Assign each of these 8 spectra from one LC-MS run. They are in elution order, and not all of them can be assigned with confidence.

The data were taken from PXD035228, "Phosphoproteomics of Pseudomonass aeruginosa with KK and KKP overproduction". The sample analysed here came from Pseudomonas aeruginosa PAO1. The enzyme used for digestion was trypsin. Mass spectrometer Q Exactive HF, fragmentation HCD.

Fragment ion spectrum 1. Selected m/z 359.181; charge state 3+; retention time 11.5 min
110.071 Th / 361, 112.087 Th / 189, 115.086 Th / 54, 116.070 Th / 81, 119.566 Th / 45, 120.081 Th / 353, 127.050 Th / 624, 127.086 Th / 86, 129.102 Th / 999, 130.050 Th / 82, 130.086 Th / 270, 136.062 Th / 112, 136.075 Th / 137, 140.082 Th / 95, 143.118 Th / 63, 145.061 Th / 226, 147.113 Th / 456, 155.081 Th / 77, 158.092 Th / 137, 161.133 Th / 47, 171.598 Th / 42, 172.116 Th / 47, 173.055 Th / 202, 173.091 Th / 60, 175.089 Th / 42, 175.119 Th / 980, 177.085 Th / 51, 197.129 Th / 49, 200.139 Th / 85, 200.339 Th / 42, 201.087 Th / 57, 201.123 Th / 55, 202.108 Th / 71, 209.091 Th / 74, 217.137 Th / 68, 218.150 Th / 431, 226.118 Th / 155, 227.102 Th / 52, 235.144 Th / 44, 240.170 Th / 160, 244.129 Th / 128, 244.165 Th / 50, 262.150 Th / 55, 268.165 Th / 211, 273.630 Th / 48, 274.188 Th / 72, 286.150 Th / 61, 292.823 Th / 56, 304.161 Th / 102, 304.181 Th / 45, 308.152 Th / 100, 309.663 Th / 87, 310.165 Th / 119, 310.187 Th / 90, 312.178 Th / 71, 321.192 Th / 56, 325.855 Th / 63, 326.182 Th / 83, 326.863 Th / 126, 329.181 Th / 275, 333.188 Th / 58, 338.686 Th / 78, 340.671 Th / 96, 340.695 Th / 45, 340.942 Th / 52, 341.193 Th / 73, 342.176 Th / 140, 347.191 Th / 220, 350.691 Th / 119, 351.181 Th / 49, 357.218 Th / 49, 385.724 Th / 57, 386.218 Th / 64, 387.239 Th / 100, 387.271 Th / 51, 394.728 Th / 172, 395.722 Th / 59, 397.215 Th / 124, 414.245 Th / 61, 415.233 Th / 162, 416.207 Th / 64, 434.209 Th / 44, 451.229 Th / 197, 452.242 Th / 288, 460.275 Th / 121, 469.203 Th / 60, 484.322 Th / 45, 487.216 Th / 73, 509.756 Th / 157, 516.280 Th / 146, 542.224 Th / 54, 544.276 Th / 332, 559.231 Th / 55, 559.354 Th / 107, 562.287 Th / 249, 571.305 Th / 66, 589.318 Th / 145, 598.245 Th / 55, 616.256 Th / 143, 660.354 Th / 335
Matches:
* GDDKAEIEAK: secure
Matched intensity: 36%; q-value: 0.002
Peak labels: y1-18 129.102, y1-17 130.086, a2 145.061, y1 147.113, b2 173.055, y2-18 200.139, y2-17 201.123, y2 218.150, y3-18 329.181, y3 347.191, y7-18^2+ 385.724, y7-17^2+ 386.218, y7^2+ 394.728, y8^2+ 452.242, y4 460.275, b5-18 469.203, b5 487.216, y9^2+ 509.756, y5-18 571.305, y5 589.318, b6-18 598.245, b6 616.256, y6 660.354

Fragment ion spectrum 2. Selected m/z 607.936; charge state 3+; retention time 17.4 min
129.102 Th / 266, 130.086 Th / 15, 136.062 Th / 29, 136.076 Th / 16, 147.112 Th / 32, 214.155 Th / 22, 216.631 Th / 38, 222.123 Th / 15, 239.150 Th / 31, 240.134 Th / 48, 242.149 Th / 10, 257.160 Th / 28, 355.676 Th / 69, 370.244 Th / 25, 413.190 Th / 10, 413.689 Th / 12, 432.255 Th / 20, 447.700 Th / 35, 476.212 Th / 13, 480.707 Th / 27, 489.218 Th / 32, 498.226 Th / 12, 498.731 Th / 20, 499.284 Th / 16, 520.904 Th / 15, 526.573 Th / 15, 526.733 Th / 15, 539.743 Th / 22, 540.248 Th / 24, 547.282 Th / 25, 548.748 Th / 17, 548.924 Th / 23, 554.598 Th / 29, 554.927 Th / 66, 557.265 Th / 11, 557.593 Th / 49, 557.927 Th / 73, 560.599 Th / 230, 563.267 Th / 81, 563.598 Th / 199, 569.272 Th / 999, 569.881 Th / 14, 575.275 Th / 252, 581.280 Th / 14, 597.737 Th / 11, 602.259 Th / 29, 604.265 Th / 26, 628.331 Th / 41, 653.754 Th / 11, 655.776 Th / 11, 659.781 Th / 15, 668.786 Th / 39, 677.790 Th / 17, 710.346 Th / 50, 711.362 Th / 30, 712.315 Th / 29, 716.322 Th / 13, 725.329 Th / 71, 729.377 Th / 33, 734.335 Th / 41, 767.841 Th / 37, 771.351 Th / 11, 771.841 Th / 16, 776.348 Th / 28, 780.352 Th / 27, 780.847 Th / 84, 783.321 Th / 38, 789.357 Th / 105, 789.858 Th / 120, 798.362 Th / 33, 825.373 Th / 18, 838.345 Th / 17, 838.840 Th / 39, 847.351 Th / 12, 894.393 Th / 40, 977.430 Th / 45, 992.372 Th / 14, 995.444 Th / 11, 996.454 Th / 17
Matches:
* KQIEETTS(+79.97)DYDREK: secure
Matched intensity: 39%; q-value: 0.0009
Peak labels: y1-18 129.102, y1-17 130.086, Y immonium 136.076, y1 147.112, y3^2+ 216.631, b2-18 239.150, b2-17 240.134, b2 257.160, y5^2+ 355.676, b3 370.244, y6^2+ 413.190, y3 432.255, y7-98^2+ 447.700, y8-98^2+ 498.226, b4 499.284, y4 547.282, y9-98^2+ 548.748, p-98^3+ 575.275, y9^2+ 597.737, p-17^3+ 602.259, b5 628.331, y11-98^2+ 677.790, y5 710.346, b6-18 711.362, b6 729.377, y12-98^2+ 734.335, y12^2+ 783.321, b13-98^2+ 789.357, b13-98^2+ iso1 789.858, y13-98^2+ 798.362, y6 825.373, b13^2+ 838.345, y13-17^2+ 838.840, y13^2+ 847.351, y7-98 894.393, y7 992.372, y8-98 995.444

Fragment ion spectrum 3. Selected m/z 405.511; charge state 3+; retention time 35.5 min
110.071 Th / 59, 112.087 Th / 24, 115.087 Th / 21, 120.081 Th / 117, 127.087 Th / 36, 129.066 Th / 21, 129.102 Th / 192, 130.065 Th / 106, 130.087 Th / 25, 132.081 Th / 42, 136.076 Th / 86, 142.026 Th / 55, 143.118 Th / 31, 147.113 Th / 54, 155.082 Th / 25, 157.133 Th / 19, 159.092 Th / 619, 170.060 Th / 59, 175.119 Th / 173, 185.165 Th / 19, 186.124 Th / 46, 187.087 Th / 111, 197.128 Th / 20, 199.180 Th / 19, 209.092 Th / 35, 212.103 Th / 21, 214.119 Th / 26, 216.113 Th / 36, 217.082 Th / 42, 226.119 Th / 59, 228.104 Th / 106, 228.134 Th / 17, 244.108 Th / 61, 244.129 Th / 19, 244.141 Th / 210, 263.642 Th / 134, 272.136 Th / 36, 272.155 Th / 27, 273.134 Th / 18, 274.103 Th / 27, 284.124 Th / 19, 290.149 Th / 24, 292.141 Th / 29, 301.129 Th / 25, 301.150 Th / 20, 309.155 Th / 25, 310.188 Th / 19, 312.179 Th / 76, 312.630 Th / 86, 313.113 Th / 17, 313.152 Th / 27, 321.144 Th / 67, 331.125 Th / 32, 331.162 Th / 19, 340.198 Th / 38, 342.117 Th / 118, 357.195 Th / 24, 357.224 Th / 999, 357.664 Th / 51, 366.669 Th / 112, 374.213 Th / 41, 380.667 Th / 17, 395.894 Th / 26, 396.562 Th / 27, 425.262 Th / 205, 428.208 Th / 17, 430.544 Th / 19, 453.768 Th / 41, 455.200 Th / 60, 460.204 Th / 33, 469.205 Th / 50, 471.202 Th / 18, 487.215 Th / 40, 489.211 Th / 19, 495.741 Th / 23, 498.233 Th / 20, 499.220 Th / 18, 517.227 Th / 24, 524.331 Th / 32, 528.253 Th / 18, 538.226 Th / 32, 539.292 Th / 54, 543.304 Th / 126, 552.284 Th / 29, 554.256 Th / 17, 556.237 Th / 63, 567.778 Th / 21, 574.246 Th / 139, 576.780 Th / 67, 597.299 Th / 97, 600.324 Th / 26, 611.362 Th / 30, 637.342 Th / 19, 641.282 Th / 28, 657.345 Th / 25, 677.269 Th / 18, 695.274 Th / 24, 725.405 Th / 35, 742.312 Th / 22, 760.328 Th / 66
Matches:
* DKSEGGWLS(+79.97)R: secure
Matched intensity: 54%; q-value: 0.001
Peak labels: R-17 immonium 112.087, W immonium 159.092, y1 175.119, int GW-28 216.113, int SE 217.082, b2-18 226.119, y3^2+ 228.104, int GW 244.108, b2 244.129, y2-98 244.141, y4-98^2+ 272.155, int SEG 274.103, int GGW 301.129, y4-17^2+ 312.630, b3-18 313.152, y4^2+ 321.144, int SEGG 331.125, b3 331.162, y2 342.117, y3-98 357.224, b7^2+ 380.667, y3 455.200, b4 460.204, b5-18 499.220, b5 517.227, y4-98 543.304, b6-18 556.237, b6 574.246, y5-98 600.324, y4 641.282, y6-98 657.345, b7-18 742.312, b7 760.328

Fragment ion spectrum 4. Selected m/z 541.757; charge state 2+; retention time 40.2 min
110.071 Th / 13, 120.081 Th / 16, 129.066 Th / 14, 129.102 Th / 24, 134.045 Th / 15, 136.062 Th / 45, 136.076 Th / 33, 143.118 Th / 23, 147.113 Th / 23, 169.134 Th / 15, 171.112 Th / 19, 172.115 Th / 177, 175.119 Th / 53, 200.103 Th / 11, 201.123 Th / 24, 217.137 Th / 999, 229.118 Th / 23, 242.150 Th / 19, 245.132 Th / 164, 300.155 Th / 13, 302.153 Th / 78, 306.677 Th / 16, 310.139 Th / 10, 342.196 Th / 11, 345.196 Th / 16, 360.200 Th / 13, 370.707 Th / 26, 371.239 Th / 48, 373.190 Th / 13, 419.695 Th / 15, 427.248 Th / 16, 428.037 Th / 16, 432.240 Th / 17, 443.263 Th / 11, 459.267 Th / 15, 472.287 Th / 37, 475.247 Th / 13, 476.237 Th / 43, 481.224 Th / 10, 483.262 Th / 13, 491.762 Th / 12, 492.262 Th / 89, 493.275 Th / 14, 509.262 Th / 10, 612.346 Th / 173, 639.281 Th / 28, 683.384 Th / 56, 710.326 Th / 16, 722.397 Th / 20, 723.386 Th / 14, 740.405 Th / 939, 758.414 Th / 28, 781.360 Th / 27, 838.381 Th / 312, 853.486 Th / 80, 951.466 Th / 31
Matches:
* MIGAAS(+79.97)TPVR: probable
* MIGAAST(+79.97)PVR: outside chance
Matched intensity: 82%; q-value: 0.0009
Peak labels (top candidate): int GA 129.066, int IG-28 143.118, int IG 171.112, y1 175.119, int GAA 200.103, a2 217.137, int IGA 242.150, b2 245.132, b3 302.153, y6-98^2+ 306.677, y7-98^2+ 342.196, a4 345.196, y8-98^2+ 370.707, y3 371.239, b4 373.190, y8^2+ 419.695, y9-98^2+ 427.248, y4 472.287, y9^2+ 476.237, y6-98 612.346, y5 639.281, y7-98 683.384, y6 710.326, y8-98 740.405, y7 781.360, y8 838.381, y9-98 853.486, y9 951.466

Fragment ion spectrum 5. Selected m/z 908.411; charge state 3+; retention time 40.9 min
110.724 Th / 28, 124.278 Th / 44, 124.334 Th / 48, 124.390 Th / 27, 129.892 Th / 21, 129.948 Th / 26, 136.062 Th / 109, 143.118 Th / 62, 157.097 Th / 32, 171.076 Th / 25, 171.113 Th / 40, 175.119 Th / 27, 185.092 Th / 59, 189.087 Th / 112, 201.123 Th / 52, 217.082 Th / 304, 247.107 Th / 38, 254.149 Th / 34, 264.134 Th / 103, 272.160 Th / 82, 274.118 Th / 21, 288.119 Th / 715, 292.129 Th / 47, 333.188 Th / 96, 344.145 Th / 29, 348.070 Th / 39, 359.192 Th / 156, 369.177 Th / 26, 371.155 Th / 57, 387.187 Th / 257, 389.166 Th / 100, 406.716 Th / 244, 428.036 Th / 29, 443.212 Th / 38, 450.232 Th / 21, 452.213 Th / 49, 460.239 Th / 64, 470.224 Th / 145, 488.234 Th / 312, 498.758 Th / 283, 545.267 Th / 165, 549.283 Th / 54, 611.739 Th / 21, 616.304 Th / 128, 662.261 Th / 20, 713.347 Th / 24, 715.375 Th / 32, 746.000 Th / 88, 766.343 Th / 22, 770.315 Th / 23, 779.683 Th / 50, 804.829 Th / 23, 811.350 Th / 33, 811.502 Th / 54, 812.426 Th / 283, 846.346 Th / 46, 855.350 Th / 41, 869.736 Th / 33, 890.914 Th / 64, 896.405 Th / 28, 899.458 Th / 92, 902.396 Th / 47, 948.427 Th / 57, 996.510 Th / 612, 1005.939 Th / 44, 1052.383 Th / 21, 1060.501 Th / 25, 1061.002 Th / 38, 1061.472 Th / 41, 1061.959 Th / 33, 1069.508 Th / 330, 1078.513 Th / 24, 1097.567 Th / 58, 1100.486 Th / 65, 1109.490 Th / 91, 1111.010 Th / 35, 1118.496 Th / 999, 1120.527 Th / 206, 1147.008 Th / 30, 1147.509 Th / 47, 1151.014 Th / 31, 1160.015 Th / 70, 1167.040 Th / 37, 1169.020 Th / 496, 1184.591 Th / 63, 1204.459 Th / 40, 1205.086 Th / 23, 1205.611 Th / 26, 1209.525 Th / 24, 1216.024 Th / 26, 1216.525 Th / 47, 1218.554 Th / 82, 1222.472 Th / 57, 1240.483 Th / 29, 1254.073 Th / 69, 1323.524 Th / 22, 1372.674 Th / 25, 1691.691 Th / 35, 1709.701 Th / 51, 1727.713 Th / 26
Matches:
* SEAVTPQDDART(+79.97)STSTPSPVAPDASR: uncertain
* SEAVTPQDDARTS(+79.97)TSTPSPVAPDASR: outside chance
* SEAVTPQDDARTST(+79.97)STPSPVAPDASR: outside chance
Peak labels (top candidate): int AV-28 143.118, int PS-28 157.097, int AV 171.113, y1 175.119, int PS 185.092, a2 189.087, int VT 201.123, b2 217.082, int AVT-18 254.149, y5-18^2+ 264.134, int AVT 272.160, b3 288.119, y3 333.188, a4 359.192, b4-18 369.177, int PDAS 371.155, b4 387.187, y8^2+ 406.716, y9^2+ 450.232, a5 460.239, b5-18 470.224, b5 488.234, y10^2+ 498.758, y5 545.267, y11^2+ 549.283, y6 616.304, b7 713.347, y7 715.375, b14^2+ 770.315, b15-18^2+ 804.829, b8-17 811.350, y8 812.426, b16-18^2+ 855.350, y17^2+ 890.914, y9 899.458, y18^2+ 948.427, y10 996.510, y19^2+ 1005.939, y21-98^2+ 1069.508, y11 1097.567, y21-18^2+ 1109.490, y21^2+ 1118.496, y22-18^2+ 1160.015, y22^2+ 1169.020, y12 1184.591, y24-98^2+ 1205.086, y23^2+ 1218.554, y24^2+ 1254.073, y14 1372.674, b16-18 1709.701, b16 1727.713

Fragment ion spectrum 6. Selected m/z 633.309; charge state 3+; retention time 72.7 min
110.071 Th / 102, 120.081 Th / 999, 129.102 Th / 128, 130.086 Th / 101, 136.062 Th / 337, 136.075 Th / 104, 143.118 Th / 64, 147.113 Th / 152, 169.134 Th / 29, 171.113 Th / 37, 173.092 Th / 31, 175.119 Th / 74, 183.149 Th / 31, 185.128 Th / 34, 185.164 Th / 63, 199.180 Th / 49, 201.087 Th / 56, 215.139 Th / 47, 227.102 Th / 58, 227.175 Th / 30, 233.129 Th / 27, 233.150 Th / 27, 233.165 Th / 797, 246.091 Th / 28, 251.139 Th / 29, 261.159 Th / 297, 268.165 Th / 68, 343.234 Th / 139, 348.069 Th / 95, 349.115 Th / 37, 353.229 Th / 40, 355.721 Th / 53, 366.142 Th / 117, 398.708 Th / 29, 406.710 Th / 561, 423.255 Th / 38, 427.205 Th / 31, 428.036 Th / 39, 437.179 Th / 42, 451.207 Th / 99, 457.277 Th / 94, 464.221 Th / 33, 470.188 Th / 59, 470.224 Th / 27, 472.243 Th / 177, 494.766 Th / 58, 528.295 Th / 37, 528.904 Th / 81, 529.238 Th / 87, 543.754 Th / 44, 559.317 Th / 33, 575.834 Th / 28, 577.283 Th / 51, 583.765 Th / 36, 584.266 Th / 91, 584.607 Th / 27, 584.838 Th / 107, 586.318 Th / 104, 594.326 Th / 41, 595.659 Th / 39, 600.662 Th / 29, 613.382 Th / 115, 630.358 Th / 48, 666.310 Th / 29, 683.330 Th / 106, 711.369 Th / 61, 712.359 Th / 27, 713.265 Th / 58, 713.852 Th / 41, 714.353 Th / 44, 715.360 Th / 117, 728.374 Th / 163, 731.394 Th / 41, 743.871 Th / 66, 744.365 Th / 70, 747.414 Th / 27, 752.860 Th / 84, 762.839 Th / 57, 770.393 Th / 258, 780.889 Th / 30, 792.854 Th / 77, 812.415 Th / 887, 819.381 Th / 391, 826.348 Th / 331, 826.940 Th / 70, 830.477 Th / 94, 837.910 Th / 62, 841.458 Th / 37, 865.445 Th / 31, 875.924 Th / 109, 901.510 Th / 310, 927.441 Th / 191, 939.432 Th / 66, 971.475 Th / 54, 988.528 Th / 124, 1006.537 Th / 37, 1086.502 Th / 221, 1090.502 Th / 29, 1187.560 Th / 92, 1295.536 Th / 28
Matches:
* FLLRT(+79.97)PYDPEENPVK: secure
Matched intensity: 62%; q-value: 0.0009
Peak labels: F immonium 120.081, y1-18 129.102, y1-17 130.086, Y immonium 136.075, y1 147.113, int LL-28 199.180, int PE 227.102, int LL 227.175, a2 233.165, b2 261.159, y3 343.234, b6-98^2+ 355.721, y7^2+ 406.710, int LRT(+79.97) 451.207, y4 457.277, y8^2+ 464.221, int PEEN 470.188, b8-98^2+ 494.766, b8^2+ 543.754, b9-17^2+ 583.765, y5 586.318, b5-98 613.382, int PEENPV 666.310, y12-98^2+ 713.852, y12-98^2+ iso1 714.353, y6 715.360, y12^2+ 762.839, y13-98^2+ 770.393, y7 812.415, y13^2+ 819.381, y14-98^2+ 826.940, y14^2+ 875.924, y8 927.441, b7 971.475, b8-98 988.528, b8 1086.502, y9 1090.502, y10 1187.560

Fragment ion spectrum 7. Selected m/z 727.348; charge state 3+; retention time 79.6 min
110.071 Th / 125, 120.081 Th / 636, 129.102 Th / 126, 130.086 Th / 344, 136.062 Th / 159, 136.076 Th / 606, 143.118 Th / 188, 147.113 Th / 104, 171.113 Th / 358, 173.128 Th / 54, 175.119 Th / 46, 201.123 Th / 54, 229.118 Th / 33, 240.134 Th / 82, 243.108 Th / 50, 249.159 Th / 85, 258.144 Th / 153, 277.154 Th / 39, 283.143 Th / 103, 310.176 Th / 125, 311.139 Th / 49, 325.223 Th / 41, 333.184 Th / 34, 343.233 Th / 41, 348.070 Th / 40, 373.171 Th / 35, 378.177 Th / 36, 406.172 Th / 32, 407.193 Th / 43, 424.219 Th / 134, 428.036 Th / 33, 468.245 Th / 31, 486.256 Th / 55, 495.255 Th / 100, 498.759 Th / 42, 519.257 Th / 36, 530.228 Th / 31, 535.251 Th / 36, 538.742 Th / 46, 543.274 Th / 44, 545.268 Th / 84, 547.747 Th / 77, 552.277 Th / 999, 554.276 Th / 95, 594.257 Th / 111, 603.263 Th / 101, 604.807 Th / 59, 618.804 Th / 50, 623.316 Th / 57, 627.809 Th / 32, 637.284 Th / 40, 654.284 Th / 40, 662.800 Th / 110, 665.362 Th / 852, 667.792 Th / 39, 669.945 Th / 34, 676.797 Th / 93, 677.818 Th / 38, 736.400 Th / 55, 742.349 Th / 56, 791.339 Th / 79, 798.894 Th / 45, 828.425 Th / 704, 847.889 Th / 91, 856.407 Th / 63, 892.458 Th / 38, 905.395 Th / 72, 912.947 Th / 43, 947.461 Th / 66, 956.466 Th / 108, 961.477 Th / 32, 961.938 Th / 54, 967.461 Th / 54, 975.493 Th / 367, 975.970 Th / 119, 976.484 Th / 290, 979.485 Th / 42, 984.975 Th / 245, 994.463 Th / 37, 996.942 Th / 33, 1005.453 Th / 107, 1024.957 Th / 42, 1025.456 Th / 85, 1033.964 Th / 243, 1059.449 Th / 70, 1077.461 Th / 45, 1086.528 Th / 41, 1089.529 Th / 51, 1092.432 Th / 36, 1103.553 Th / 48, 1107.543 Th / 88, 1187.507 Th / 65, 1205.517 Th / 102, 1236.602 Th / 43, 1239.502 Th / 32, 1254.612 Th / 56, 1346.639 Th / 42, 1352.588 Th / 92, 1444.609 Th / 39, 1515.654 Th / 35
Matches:
* LGSLDLHS(+79.97)SSQFYLGANYK: favoured
* LGSLDLHSS(+79.97)SQFYLGANYK: outside chance
Peak labels (top candidate): H immonium 110.071, F immonium 120.081, y1-18 129.102, y1-17 130.086, Y immonium 136.076, a2 143.118, y1 147.113, b2 171.113, int SL-28 173.128, int SL 201.123, int LD 229.118, b3-18 240.134, int GAN 243.108, int YL-28 249.159, b3 258.144, int YL 277.154, int FY-28 283.143, y2 310.176, int FY 311.139, y6^2+ 333.184, int GSLD 373.171, int GANY 406.172, y3-17 407.193, y3 424.219, b5-18 468.245, b5 486.256, y4 495.255, b10-18^2+ 530.228, y5-17 535.251, y5 552.277, b11-98^2+ 554.276, b11-18^2+ 594.257, b11^2+ 603.263, b12-98^2+ 627.809, y6 665.362, b12-18^2+ 667.792, b12^2+ 676.797, b7 736.400, y13-98^2+ 742.349, y13^2+ 791.339, y14-98^2+ 798.894, y7 828.425, y14^2+ 847.889, y15-98^2+ 856.407, b9-98 892.458, y15^2+ 905.395, y16-98^2+ 912.947, y17-98^2+ 956.466, y16^2+ 961.938, y8 975.493, b10-98 979.485, y18-98^2+ 984.975, y17-17^2+ 996.942, y17^2+ 1005.453, y18-18^2+ 1024.957, y18-17^2+ 1025.456, y18^2+ 1033.964, b10-18 1059.449, b10 1077.461, y9-17 1086.528, y9 1103.553, b11-98 1107.543, b11-18 1187.507, b11 1205.517, b12-98 1254.612, y12-98 1346.639, b12 1352.588, y12 1444.609, b13 1515.654

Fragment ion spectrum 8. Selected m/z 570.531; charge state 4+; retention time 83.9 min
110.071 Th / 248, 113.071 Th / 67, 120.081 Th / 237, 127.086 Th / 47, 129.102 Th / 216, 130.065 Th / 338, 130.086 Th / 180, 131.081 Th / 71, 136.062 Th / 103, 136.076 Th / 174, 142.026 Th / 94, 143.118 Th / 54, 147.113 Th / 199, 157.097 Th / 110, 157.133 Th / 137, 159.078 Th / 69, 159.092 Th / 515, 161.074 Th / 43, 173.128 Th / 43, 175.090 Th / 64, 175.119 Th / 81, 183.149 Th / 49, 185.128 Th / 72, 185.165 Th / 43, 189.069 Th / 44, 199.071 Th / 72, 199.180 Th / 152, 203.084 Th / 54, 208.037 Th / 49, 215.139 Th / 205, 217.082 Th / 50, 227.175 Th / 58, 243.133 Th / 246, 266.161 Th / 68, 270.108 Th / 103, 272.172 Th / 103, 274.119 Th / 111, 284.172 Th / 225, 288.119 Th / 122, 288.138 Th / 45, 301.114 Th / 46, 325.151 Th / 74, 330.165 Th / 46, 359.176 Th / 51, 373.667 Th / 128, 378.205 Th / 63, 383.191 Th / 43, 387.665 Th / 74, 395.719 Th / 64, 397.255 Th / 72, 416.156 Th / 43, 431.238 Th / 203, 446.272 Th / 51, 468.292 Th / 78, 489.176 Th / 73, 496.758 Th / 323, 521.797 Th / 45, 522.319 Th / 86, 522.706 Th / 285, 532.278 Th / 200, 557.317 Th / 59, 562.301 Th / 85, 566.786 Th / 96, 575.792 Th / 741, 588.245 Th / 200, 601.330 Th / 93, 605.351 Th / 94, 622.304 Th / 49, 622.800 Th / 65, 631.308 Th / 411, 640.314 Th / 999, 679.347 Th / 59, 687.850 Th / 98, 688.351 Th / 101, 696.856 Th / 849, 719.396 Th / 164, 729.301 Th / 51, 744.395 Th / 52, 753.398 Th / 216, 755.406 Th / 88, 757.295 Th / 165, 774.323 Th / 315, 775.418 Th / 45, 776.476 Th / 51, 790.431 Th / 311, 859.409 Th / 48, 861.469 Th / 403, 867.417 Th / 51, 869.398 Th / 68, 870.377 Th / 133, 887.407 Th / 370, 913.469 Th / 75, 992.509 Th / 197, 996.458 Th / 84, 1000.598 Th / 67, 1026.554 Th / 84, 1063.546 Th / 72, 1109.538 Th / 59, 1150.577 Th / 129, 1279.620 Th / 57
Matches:
* VGMANDWLIESAMAANHALHK: secure
Matched intensity: 75%; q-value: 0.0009
Peak labels: H immonium 110.071, a2 129.102, y1-17 130.086, int SA-28 131.081, y1 147.113, b2 157.097, int AL-28 157.133, int SA 159.078, W immonium 159.092, int GM-28 161.074, int MA-28 175.090, int AL 185.128, int GM 189.069, int ES-18 199.071, int LI-28 199.180, int MA 203.084, int IE-28 215.139, int ES 217.082, int LI 227.175, int IE 243.133, y2-18 266.161, int ESA-18 270.108, y2 284.172, int ESA 288.119, b3 288.138, int AND 301.114, int IES 330.165, b4 359.176, y7^2+ 395.719, y3 397.255, int NDW 416.156, y8^2+ 431.238, y4 468.292, y9^2+ 496.758, y10^2+ 532.278, y11-18^2+ 566.786, y11^2+ 575.792, b6 588.245, y5 605.351, y12-18^2+ 631.308, y12^2+ 640.314, y13-18^2+ 687.850, y13-18^2+ iso1 688.351, y13^2+ 696.856, y6 719.396, y14-18^2+ 744.395, y14^2+ 753.398, b7-17 757.295, b7 774.323, y7 790.431, a8 859.409, y8 861.469, b8-18 869.398, b8-17 870.377, b8 887.407, y9 992.509, y10 1063.546, y11 1150.577, y12 1279.620